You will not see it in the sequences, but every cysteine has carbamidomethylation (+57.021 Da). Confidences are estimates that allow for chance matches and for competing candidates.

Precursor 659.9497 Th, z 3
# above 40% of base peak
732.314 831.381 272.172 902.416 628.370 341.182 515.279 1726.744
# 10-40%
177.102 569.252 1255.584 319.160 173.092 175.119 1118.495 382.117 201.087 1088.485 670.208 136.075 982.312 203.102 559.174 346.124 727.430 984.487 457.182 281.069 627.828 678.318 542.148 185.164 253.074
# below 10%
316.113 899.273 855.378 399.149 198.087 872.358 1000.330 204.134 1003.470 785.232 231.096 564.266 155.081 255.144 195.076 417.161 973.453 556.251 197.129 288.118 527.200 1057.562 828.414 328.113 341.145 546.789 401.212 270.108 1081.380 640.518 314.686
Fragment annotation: y2 at 204.134; b2 at 231.096; b3 at 346.124; b7 at 732.314; b3-H2O at 328.113; a2 at 203.102
Rank 1: ETDSGKNQDFSSFDDTGK
How sure: low, 60%
Not ruled out: n/a

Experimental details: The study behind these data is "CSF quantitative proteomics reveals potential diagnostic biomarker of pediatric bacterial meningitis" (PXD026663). Organism: Homo sapiens. Conditions of this sample: material: cerebrospinal fluid. Proteolysis: trypsin. The instrument used was Q Exactive. Where isotope peaks gave a fragment's charge, it was converted to its singly charged m/z.